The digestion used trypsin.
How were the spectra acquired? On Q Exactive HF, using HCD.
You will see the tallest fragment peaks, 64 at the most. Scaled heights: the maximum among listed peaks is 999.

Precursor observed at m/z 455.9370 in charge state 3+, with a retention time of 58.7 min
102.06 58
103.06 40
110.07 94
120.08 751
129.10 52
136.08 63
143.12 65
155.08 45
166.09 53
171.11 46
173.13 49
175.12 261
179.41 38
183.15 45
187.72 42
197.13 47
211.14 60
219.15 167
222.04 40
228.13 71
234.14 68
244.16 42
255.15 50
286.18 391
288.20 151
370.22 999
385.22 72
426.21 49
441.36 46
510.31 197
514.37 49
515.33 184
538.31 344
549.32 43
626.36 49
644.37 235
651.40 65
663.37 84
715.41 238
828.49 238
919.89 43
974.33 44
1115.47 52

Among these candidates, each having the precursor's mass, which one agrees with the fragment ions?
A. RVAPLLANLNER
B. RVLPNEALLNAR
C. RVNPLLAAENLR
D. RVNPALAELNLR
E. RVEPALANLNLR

D
b and y ions matched in the spectrum: 1 for A, 1 for B, 4 for C, 10 for D and 4 for E.

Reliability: confident, 99%
What each peak is: b3 = 370.22, b2-NH3(2+) = 120.08, b5 = 538.31, y1 = 175.12, y6 = 715.41, y7 = 828.49, y5 = 644.37, a5 = 510.31, y4 = 515.33, y2 = 288.20, y3-NH3 = 385.22, internal LN = 228.13, b4(2+) = 234.14, b6 = 651.40, imm. E = 102.06, y5-H2O = 626.36